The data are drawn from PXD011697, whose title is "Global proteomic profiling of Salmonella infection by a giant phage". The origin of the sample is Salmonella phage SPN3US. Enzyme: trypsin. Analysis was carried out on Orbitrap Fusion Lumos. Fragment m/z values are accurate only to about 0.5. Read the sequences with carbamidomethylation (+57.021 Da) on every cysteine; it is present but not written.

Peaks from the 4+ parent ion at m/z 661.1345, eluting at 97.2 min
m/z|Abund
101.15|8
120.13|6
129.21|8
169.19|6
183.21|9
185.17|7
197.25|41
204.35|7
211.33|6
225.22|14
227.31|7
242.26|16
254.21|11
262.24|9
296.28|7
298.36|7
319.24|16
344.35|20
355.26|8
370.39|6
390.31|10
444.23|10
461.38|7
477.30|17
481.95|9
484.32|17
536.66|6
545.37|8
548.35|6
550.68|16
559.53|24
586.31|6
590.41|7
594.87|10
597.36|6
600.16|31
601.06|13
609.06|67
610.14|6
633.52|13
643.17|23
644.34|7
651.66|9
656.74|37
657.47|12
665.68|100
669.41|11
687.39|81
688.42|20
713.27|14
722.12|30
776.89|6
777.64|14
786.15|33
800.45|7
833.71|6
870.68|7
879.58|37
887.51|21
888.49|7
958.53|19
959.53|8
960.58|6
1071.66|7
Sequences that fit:
#1 QKLPAHM(ox)VPVVLLQLASLPLSAN(deam)GK (prob. 95%)
Modified residues: oxidation on M7 and deamidation on N23
Theoretical neutral mass: 2640.5037 Da
Mass error: +2.0 ppm
Share of listed intensity explained: 57%
Order not fixed by the main ion series: Q1-L3, P4-V8, P9-V10, N23-K25
Annotated peaks:
319.24: y3+ +N(deam)GK
390.31: y4+ +A
477.30: y5+ +S
590.41: y6+ +L
687.39: y7+ +P
344.35: y7++
800.45: y8+ +L
887.51: y9+ +S
958.53: y10+ +A
1071.66: y11+ +L
600.16: y12++ +Q
370.39: b3+ +QKL
461.38: b8++
559.53: b10++ +PV
609.06: b11++ +V
665.68: b12++ +L
722.12: b13++ +L
481.95: b13+++
786.15: b14++ +Q
669.41: y7-H2O+
833.71: b15-H2O++
101.15: a1+
444.23: y9++ or b12+++
688.42: y7+ iso1
888.49: y9+ iso1
959.53: y10+ iso1